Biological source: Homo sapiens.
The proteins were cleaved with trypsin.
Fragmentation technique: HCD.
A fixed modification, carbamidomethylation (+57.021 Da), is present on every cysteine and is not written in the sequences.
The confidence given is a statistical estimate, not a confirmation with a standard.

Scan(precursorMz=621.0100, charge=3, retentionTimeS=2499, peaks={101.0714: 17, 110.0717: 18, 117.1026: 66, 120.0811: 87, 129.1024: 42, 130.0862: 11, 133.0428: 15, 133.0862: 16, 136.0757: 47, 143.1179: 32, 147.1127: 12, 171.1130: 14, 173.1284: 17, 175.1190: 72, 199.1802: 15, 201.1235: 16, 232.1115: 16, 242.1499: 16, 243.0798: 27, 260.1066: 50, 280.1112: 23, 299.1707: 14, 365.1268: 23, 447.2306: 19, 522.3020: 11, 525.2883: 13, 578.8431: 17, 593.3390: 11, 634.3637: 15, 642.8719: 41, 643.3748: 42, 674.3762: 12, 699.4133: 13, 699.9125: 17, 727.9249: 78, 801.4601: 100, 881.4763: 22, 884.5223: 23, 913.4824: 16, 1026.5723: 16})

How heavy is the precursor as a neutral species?
1860.008 Da, i.e. (m/z − 1.00728) × 3.

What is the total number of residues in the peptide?
Residues: 16.

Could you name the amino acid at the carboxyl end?
That is arginine (R).

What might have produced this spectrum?
VCFGIQLLNAVSRVER, probability 99%

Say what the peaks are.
{"y1+ +R": 175.12, "y9++": 522.30, "y10++ +L": 578.84, "y11++ +Q": 642.87, "y12++ +I": 699.41, "y13++ +G": 727.92, "y14++ +F": 801.46, "y15++ +C": 881.48, "b2+ +VC": 260.11, "y9-NH3+": 1026.57, "y11-NH3++": 634.36, "a2+": 232.11, "int(GI-CO)": 143.12, "int(GI)": 171.11, "int(IQ)": 242.15, "int(GIQ)": 299.17, "int(CFG)": 365.13, "immonium Q": 101.07, "immonium F": 120.08, "immonium C(cam)": 133.04, "y11++ 13C": 643.37, "y12++ 13C": 699.91}